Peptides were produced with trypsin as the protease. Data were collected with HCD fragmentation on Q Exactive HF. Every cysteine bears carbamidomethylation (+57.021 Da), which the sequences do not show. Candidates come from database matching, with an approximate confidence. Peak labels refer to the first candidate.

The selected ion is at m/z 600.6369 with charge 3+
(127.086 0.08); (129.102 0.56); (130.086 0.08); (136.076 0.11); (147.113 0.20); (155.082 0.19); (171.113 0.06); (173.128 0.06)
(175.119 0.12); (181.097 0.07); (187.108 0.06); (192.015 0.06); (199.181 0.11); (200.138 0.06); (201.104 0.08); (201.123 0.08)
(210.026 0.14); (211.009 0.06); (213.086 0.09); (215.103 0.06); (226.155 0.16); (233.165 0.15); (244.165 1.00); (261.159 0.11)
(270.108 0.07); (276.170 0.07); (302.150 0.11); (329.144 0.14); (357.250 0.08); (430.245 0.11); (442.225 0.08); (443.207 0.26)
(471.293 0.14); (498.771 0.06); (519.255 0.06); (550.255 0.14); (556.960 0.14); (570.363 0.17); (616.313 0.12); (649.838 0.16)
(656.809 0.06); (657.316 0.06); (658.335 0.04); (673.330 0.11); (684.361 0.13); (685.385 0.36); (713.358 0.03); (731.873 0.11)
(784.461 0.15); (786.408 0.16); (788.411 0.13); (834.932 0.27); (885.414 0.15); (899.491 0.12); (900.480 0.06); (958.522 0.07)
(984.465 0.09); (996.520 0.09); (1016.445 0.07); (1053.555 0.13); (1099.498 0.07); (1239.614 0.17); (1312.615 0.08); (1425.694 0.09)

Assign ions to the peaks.
127.086 = internal PG-CO; 129.102 = y(1)-H2O+; 130.086 = y(1)-NH3+; 147.113 = y(1)+; 155.082 = internal PG; 187.108 = internal DV-CO; 201.104 = a(2)+; 213.086 = internal PD; 215.103 = internal DV; 226.155 = y(2)-H2O+; 244.165 = y(2)+; 270.108 = internal GPD; 276.170 = internal FK; 302.150 = internal PGF; 329.144 = internal DVN; 357.250 = y(3)+; 430.245 = internal PGFK; 471.293 = y(4)+; 498.771 = y(9)++; 556.960 = y(16)+++; 570.363 = y(5)+; 616.313 = internal PGFKGE; 684.361 = y(13)++; 685.385 = y(6)+; 784.461 = y(7)+; 786.408 = y(15)++; 834.932 = y(16)++; 899.491 = y(8)+; 1016.445 = b(10)+; 1053.555 = y(10)+; 1239.614 = y(12)+

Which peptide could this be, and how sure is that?
MPGFKGEGPDVDVNLPK
How sure: high, 99%